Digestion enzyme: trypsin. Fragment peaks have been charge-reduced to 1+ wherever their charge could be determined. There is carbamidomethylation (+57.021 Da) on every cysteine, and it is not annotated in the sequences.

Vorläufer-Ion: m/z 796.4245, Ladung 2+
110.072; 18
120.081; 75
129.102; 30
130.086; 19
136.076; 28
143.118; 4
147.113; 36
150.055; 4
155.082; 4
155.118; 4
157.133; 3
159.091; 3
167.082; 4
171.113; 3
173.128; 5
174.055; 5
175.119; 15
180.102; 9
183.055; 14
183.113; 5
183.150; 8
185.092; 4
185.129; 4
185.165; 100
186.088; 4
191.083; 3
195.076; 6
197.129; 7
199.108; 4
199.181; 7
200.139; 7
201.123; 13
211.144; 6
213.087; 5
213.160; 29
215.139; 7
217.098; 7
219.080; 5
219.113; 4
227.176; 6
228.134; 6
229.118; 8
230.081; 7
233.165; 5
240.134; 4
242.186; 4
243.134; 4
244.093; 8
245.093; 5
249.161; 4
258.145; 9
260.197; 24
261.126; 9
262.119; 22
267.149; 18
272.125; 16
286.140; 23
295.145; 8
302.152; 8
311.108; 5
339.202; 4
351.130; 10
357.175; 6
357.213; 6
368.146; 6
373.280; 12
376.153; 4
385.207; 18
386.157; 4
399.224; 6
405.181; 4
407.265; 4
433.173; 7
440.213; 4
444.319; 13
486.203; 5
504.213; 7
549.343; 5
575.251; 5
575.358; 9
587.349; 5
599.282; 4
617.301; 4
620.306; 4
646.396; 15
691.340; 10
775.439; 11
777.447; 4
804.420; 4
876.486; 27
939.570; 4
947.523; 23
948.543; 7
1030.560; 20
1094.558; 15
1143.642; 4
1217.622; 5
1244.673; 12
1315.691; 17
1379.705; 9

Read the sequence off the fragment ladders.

The precursor ion (m/z 796.4245, charge 2+) has a neutral mass of 1590.834 Da.

The y ions, taken from the C-terminus, build up from water plus a proton (19.018):
y1 147.113: +128.095 = K
y2 260.197: +113.084 = L/I
y3 373.280: +113.083 = L/I
y4 444.319: +71.039 = A
y5 575.358: +131.039 = M
y6 646.396: +71.038 = A
y7 775.439: +129.043 = E
y8 876.486: +101.047 = T
y9 947.523: +71.037 = A
y10 1094.558: +147.035 = M(+15.99)
Beyond the last y ion, up to the whole peptide (MH+): 497.28 = a gap that this step does not resolve

The b ladder begins at 1.007 (a proton) and is read from the N-terminus:
b2 213.160: +212.153 = maybe L/I + V; order not shown
b4 385.207: +172.047 = maybe D + G; order not shown

Across the two ladders, b 385.207 to the complement of y 1094.558: 113.08 = L/I

What the steps support is [212.153 Da][172.047 Da]LM(+15.99)ATEAMALLK; they leave the rest open. Each L may be isoleucine.

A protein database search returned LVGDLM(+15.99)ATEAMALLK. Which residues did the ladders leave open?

- LV: calculated 212.152, observed 212.153
- GD: calculated 172.048, observed 172.047
Whole peptide: calculated 1590.836 Da, measured 1590.834.

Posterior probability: 99%
Fragment assignments: y1 (147.113), y2 (260.197), y3 (373.280), y4 (444.319), y5 (575.358), y6 (646.396), y7 (775.439), y8 (876.486), y9 (947.523), y10 (1094.558), b2 (213.160), b4 (385.207), y1-H2O (129.102), y1-NH3 (130.086), y10-CH4SO (1030.560), y11-CH4SO (1143.642), y13-CH4SO (1315.691), a2 (185.165), a3 (242.186), a4 (357.213), int VGD (272.125), int GDL (286.140), int DLM(+15.99) (376.153), int GDLM(+15.99) (433.173)